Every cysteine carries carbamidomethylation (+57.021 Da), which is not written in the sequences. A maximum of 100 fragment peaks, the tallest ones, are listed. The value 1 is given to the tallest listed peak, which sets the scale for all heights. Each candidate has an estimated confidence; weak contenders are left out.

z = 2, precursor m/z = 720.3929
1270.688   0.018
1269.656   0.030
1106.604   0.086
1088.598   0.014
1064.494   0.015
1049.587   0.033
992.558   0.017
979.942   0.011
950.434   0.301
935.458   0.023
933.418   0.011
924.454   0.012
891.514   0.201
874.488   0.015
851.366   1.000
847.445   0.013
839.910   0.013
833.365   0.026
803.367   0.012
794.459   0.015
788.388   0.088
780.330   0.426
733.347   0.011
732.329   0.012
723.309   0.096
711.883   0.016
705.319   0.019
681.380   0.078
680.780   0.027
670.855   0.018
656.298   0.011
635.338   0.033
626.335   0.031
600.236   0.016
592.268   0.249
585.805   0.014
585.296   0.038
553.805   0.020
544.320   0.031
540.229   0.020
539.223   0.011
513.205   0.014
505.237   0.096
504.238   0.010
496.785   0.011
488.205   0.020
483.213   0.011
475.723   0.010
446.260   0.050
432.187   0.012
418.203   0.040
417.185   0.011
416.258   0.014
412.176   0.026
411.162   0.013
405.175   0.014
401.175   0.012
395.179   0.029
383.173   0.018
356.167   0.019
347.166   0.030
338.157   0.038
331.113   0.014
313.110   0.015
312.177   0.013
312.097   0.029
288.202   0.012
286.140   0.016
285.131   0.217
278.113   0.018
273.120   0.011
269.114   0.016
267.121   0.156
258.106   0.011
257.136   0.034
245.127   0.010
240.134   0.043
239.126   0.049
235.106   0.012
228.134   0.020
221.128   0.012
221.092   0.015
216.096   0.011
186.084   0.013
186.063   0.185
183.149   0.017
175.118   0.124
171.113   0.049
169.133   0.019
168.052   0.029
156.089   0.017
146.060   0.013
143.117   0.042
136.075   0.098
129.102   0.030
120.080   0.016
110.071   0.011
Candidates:
1. VAYGGTPIHQQLR, high
PTMs: none
Calculated mass: 1438.7681 Da
Backbone bonds with an ion: 12 of 12
Measured neutral mass: 1438.771 Da
Peptide ends: one end was not made by the enzyme
Stretches of unproven order: none
Fragment matches: 110.071 is immonium H, 136.075 is immonium Y, 143.117 is a2, 171.113 is b2, 175.118 is y1, 216.096 is internal GGT, 278.113 is internal YGG, 288.202 is y2, 416.258 is y3, 446.260 is y7++, 496.785 is y8++, 544.320 is y4, 553.805 is y10++, 626.335 is y11-H2O++, 635.338 is y11++, 670.855 is y12++, 681.380 is y5, 711.883 is precursor-NH3++, 794.459 is y6, 874.488 is y7-NH3, 891.514 is y7, 992.558 is y8, 1049.587 is y9, 1088.598 is y10-H2O, 1106.604 is y10, 1269.656 is y11

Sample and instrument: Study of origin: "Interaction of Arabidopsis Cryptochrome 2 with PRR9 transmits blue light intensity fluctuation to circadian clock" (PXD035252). Biological source: Arabidopsis thaliana. Protease used: trypsin. These are HCD spectra acquired on Orbitrap Fusion Lumos.